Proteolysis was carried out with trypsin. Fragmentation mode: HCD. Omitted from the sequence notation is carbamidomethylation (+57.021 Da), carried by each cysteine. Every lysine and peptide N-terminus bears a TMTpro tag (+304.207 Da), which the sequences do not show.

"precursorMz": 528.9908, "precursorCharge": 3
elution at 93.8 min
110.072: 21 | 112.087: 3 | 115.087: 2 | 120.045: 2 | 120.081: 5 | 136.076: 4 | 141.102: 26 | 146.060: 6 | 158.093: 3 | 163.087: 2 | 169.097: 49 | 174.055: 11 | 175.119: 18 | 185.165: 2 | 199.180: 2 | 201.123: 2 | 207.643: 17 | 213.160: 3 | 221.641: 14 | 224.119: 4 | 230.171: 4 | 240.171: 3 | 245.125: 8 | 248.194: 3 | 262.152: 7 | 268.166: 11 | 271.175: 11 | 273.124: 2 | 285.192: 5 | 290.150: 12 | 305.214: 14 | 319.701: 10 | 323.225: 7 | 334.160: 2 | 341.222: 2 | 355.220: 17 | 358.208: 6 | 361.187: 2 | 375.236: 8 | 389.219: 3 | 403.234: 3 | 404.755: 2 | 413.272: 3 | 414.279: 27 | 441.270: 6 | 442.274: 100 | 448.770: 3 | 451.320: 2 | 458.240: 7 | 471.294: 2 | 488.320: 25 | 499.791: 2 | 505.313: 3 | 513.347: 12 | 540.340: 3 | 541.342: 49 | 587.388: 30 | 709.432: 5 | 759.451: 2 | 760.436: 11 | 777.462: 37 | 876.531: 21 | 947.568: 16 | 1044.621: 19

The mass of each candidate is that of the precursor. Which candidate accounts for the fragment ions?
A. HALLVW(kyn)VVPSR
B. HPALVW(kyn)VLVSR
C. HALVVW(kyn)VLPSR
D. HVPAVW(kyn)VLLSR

Answer D: HVPAVW(kyn)VLLSR. For the b and y ions, the match counts are 4 for A, 4 for B, 4 for C and 18 for D.

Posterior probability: 90%
Labelled peaks:
442.274: b1
169.097: int. PA
541.342: b2
777.462: y6
587.388: y5
414.279: a1
141.102: int. PA-CO
488.320: y4
110.072: immonium H
876.531: y7
1044.621: y9
175.119: y1
355.220: b4^2
947.568: y8
221.641: b1^2
305.214: intact tag
513.347: a2
290.150: int. VW(kyn)
268.166: int. VPA
271.175: b2^2
760.436: y6-NH3
319.701: b3^2
245.125: y2-NH3
375.236: y3
458.240: int. PAVW(kyn)
262.152: y2
358.208: y3-NH3
285.192: y5-H2O^2
709.432: b4
389.219: int. VW(kyn)V
112.087: immonium R-NH3
158.093: y1-NH3
403.234: int. W(kyn)VL
213.160: int. VL
471.294: y4-NH3
404.755: b5^2
201.123: int. LS
759.451: y6-H2O
499.791: b6^2
361.187: int. AVW(kyn)
185.165: int. VL-CO